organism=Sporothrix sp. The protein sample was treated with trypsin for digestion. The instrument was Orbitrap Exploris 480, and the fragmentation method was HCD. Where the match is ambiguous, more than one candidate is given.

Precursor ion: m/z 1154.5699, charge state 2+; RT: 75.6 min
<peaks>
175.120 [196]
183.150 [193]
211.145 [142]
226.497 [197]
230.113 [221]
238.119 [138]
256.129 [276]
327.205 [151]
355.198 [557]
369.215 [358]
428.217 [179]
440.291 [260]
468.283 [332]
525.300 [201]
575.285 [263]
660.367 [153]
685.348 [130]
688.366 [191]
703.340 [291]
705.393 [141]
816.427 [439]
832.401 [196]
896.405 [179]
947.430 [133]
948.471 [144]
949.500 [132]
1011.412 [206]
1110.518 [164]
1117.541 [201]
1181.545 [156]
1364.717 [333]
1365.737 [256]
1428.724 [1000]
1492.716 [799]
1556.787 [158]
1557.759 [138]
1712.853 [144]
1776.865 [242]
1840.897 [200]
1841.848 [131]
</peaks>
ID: IPSAVGYQPTLAVDM[Oxidation]GLM[Oxidation]QER [0.99]
Chemical formula: C99H162N26O33S2; Precursor mass error: +0.6 ppm; Matched intensity: 70%; Order not shown by the fragments: I1-P2, S3-A4, P9-L11, A12-V13, M15-E20
Explained peaks: {"175.120": "y1", "183.150": "a2", "211.145": "b2", "238.119": "int PSA-H2O", "256.129": "int PSA", "355.198": "int PSAV", "369.215": "b4", "440.291": "a5", "468.283": "b5", "525.300": "b6", "575.285": "int PSAVGY", "688.366": "b7", "816.427": "b8", "832.401": "y7-CH4SO", "896.405": "y7", "947.430": "y8-CH4SO", "1011.412": "y8", "1117.541": "y10-CH4SO", "1181.545": "y10", "1428.724": "y13-CH4SO", "1492.716": "y13", "1556.787": "y14-CH4SO", "1712.853": "b17-NH3", "1776.865": "y16-CH4SO"}